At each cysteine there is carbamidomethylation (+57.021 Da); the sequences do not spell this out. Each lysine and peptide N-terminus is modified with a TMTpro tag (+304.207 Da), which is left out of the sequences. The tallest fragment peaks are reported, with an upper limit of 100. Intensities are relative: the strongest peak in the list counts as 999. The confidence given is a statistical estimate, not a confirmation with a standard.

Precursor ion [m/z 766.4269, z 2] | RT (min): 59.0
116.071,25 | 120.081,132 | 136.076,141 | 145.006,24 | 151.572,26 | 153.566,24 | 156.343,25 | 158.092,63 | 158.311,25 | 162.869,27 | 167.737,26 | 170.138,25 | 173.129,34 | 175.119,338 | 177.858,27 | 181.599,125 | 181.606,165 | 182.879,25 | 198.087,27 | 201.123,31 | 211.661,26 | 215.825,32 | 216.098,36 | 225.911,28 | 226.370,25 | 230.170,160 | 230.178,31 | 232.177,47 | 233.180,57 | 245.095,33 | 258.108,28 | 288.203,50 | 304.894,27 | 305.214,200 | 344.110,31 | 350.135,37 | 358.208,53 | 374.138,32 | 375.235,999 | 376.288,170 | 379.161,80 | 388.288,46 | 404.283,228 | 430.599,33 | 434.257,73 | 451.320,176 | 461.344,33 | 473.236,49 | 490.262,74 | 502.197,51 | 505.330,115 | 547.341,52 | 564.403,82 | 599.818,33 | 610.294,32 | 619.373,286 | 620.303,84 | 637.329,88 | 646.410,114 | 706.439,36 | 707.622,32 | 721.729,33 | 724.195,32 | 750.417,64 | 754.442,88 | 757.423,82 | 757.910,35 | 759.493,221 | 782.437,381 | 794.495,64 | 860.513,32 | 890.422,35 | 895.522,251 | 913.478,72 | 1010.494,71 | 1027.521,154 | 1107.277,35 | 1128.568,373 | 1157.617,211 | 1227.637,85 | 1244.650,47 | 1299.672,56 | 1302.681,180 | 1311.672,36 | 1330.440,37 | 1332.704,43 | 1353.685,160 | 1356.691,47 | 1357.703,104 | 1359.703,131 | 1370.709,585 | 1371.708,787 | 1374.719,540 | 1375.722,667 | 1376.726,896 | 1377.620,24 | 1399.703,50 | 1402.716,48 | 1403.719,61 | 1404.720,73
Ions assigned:
m/z 375.24: y3
m/z 782.44: b4
m/z 1128.57: y9
m/z 175.12: y1
m/z 619.37: b3
m/z 895.52: b5
m/z 404.28: b1
m/z 1157.62: b7
m/z 305.21: cleaved tag
m/z 376.29: a1
m/z 1027.52: y8
m/z 136.08: Imm-Y
m/z 120.08: Imm-F
m/z 505.33: b2
m/z 637.33: y5
m/z 754.44: a4
m/z 620.30: y5-17
m/z 757.42: p-18^2
m/z 379.16: internal TNY
m/z 490.26: y4
m/z 913.48: y7
m/z 1010.49: y8-17
m/z 750.42: y6
m/z 158.09: y1-17
m/z 358.21: y3-17
m/z 288.20: y2
m/z 473.24: y4-17
m/z 1244.65: b8
m/z 350.14: internal FDS
m/z 757.91: p-17^2
Candidate sequences:
1. VTNYIFDSLR, secure, 99%
Mods: only the fixed ones | Formula: C64[13C]7H111N15[15N]2O20 | Theoretical neutral mass: 1530.8367 Da | Cleavages seen: 9 of 9 | Protein match: TBC1 domain family member 15 (Tbc1d15, Q9CXF4) | Protein positions: 236-245 | Measured neutral mass: 1530.839 Da | Residues whose order the peaks leave open: none

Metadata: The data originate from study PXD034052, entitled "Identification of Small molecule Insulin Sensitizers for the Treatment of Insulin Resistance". The sample was sourced from Mus musculus. Recorded for this sample: multiplex: pooled TMTpro-16plex channels of mixed experimental conditions. The digest was prepared with trypsin. Acquisition details: instrument Orbitrap Eclipse, fragmentation HCD.